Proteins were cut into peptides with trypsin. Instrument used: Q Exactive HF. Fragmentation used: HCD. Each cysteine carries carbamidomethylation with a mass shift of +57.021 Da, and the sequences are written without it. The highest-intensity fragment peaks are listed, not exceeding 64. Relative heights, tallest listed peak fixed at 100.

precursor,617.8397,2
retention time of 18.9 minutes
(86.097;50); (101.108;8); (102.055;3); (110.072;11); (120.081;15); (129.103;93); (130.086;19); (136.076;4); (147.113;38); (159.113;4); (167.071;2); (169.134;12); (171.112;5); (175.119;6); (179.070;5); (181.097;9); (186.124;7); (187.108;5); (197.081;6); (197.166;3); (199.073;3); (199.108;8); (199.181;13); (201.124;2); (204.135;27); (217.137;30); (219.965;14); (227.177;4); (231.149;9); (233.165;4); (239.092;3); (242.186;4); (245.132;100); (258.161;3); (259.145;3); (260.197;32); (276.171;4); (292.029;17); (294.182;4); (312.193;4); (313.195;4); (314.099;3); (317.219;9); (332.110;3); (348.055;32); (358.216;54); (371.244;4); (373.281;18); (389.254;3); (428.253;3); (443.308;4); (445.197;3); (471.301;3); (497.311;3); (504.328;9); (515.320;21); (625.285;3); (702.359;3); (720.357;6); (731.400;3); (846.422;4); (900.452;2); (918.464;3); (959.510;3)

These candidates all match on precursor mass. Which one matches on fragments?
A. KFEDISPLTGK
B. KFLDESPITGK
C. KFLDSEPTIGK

Choose C, KFLDSEPTIGK. b and y ions matched: 8 for A, 10 for B and 12 for C.

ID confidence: 99%
Labelled peaks: 86.097 immonium L/I | 101.108 a1 | 102.055 immonium E | 120.081 immonium F | 129.103 y1-H2O | 130.086 y1-NH3 | 147.113 y1 | 186.124 y2-H2O | 187.108 y2-NH3 | 204.135 y2 | 258.161 y5²⁺ | 259.145 b2-NH3 | 276.171 b2 | 294.182 int(PTI-H2O) | 312.193 int(PTI) | 314.099 int(DSE-H2O) | 317.219 y3 | 332.110 int(DSE) | 371.244 b3-H2O | 389.254 b3 | 445.197 int(LDSE) | 497.311 y5-H2O | 515.320 y5 | 720.357 b6 | 731.400 y7 | 846.422 y8 | 900.452 b8-H2O | 918.464 b8 | 959.510 y9